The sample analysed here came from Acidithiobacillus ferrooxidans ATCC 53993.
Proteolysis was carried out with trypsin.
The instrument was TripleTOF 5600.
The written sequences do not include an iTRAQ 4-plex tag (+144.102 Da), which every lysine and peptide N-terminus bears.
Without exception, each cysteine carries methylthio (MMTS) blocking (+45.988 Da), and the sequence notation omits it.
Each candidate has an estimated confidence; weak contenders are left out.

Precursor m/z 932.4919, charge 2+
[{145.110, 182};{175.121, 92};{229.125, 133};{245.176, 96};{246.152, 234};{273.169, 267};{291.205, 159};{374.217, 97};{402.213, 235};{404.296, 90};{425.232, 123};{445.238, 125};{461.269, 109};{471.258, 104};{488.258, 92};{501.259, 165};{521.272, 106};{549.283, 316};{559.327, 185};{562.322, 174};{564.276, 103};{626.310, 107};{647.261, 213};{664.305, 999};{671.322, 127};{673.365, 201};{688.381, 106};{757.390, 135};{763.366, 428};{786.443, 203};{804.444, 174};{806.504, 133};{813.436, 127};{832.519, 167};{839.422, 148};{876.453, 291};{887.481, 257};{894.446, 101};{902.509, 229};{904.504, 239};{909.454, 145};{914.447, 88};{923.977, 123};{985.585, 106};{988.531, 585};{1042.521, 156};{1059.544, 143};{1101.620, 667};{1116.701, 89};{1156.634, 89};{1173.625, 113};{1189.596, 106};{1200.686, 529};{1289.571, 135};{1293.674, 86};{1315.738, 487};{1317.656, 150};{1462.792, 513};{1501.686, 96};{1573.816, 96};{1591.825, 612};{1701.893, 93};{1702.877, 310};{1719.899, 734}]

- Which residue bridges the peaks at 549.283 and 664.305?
  It works out to 115.022, which fits aspartate (D) (residue mass 115.027).

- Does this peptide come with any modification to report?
  No modification to report.

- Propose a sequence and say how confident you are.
  QEFDVITTINALEAR (prob. 0.99)

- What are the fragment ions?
  145.110 → intact tag
175.121 → y(1)
245.176 → a(1)
246.152 → y(2)
273.169 → b(1)
374.217 → a(2)
402.213 → b(2)
471.258 → y(4)-NH3
549.283 → b(3)
559.327 → y(5)
664.305 → b(4)
673.365 → y(6)
763.366 → b(5)
786.443 → y(7)
876.453 → b(6)
887.481 → y(8)
923.977 → precursor-NH3++
988.531 → y(9)
1101.620 → y(10)
1173.625 → b(9)-H2O
1200.686 → y(11)
1315.738 → y(12)
1462.792 → y(13)
1573.816 → y(14)-H2O
1591.825 → y(14)

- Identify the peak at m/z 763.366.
  The identity of the m/z 763.366 peak is b(5): the first 5 residues (QEFDV), charge 1+.

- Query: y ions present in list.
  y1, y2, y5, y6, y7, y8, y9, y10, y11, y12, y13 and y14.